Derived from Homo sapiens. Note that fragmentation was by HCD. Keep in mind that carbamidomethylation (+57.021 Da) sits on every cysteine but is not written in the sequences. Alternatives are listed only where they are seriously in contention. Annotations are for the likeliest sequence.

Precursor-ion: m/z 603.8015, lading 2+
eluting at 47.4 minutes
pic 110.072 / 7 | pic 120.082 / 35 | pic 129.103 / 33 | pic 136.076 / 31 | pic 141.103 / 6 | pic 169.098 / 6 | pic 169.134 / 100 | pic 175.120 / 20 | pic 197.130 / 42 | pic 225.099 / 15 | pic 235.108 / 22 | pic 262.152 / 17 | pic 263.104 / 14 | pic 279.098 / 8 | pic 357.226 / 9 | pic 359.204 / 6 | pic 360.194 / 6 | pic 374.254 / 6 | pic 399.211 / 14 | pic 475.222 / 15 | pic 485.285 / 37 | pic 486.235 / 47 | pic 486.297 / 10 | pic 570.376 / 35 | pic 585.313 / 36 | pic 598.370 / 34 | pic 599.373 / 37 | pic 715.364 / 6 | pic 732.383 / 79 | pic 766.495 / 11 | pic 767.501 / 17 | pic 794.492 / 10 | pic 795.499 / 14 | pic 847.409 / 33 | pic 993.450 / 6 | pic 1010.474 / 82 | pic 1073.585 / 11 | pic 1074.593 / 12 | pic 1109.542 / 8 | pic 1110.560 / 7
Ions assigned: 175.12 -> y1, 262.15 -> y2, 399.21 -> y3, 585.31 -> y5, 732.38 -> y6, 847.41 -> y7, 1010.47 -> y8, 1109.54 -> y9, 197.13 -> b2, 360.19 -> b3, 475.22 -> b4, 993.45 -> y8-NH3, 169.13 -> a2, 225.10 -> SH internal, 235.11 -> DF-CO internal, 263.10 -> DF internal, 279.10 -> YD internal, 110.07 -> imm H, 120.08 -> imm F, 136.08 -> imm Y
Candidate: PVYDFVSHSR
How sure: confident, 99%
PTMs: none | Chemical formula: C55H79N15O16 | Monoisotopic mass: 1205.5829 Da | Mass error: +4.6 ppm | From protein: Uridine-cytidine kinase 2 (UCK2, Q9BZX2) | Precursor neutral mass: 1205.588 Da